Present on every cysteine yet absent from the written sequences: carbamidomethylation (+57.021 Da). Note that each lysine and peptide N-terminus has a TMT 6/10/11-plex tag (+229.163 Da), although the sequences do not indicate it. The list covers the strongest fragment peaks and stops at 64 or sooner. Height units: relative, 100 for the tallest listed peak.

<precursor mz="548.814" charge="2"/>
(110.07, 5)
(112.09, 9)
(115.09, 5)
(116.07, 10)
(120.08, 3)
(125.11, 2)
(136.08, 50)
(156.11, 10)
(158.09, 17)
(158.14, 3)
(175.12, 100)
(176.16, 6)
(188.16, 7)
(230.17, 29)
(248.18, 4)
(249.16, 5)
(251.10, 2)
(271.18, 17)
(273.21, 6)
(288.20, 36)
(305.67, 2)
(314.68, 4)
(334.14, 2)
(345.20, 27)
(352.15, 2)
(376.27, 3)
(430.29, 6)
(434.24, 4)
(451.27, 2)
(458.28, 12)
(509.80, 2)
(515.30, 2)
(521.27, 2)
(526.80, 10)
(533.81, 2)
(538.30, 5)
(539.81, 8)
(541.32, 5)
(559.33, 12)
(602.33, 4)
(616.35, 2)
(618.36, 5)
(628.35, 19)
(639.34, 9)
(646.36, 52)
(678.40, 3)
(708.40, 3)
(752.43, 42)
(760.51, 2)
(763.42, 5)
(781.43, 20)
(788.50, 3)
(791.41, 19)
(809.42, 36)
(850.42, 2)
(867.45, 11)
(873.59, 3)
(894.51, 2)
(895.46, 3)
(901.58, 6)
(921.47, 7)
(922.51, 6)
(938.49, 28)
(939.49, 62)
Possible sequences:
1. DITSYIR 99%
Modifications: only the fixed ones; Elemental formula: C46[13C]4H82N11[15N]O15; Calculated mass: 1095.6127 Da; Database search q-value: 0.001; Protein match: Alpha-mannosidase (NEMVEDRAFT_v1g244860, A7SFA1); Organism: Nematostella vectensis; Order not shown by the fragments: none
Assignments: 175.12 = y1; 288.20 = y2; 451.27 = y3; 538.30 = y4; 639.34 = y5; 752.43 = y6; 345.20 = b1; 458.28 = b2; 559.33 = b3; 646.36 = b4; 809.42 = b5; 158.09 = y1-NH3; 271.18 = y2-NH3; 434.24 = y3-NH3; 521.27 = y4-NH3; 541.32 = b3-H2O; 628.35 = b4-H2O; 791.41 = b5-H2O; 430.29 = a2; 618.36 = a4; 781.43 = a5; 539.81 = precursor-H2O++; 251.10 = internal-SY; 334.14 = internal-TSY-H2O; 352.15 = internal-TSY; 112.09 = imm R-NH3; 136.08 = imm Y; 230.17 = cleaved tag

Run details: The analysed material came from Nematostella vectensis. Recorded for this sample: material: decellularized mesoglea (extracellular matrix). The sample was digested using trypsin. Instrument | Q Exactive.